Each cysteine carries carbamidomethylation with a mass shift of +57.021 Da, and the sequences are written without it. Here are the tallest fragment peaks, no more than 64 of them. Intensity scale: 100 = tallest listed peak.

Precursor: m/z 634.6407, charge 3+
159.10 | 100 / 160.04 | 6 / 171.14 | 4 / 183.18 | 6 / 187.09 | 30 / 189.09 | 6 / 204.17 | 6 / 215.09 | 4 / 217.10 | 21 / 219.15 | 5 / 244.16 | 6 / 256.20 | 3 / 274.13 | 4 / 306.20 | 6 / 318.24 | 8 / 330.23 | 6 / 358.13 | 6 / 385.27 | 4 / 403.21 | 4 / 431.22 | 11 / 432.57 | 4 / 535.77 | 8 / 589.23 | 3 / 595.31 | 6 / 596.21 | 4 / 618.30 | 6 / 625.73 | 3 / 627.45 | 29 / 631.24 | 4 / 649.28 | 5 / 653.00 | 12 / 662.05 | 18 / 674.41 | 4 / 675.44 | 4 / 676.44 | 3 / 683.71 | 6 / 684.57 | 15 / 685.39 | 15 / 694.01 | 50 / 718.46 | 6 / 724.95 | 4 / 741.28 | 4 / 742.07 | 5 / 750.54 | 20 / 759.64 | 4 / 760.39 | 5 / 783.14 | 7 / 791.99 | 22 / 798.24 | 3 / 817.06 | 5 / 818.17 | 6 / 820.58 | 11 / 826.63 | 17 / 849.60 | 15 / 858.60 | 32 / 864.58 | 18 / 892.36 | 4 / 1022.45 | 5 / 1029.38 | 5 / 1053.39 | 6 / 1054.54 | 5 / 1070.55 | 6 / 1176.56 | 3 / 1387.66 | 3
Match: DAGYEFDICLTSVQKR [0.90]
Modifications: only the fixed ones
Formula: C82H128N22O28S
Calculated mass: 1900.8989 Da
Share of listed intensity explained: 35%
Bond coverage: 6 of 15
Protein's organism: Homo sapiens
Precursor neutral mass: 1900.900 Da
Order taken from the database: D1-A2, Y4-D7, I8-L10, T11-V13, Q14-K15
Assignments:
- 159.10: a2
- 858.60: y14²⁺
- 187.09: b2
- 864.58: b15²⁺
- 849.60: y14-H2O²⁺
- 431.22: y3
- 718.46: y6
- 244.16: b3
- 1053.39: b9-H2O
- 1054.54: b9-H2O+i
- 798.24: b7

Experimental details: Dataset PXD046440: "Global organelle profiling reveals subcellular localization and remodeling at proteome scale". Organisms in this study: Homo sapiens and Human coronavirus OC43. The study maps the subcellular location of human proteins by immuno-capture of organelles and subcellular structures from HEK293 cells carrying CRISPR-introduced endogenous tags, followed by mass spectrometry. It also profiles how protein localization changes after infection with coronavirus OC43. A centrifugation-based nuclear/organelle/cytosol fractionation complements the immunoprecipitations. Conditions of this sample: strain: HEK293; material: cells. Enzyme used for proteolysis: trypsin. Peptides were fragmented with HCD and the spectra were recorded on Orbitrap Fusion Lumos. Fragment tolerance: 0.5 m/z.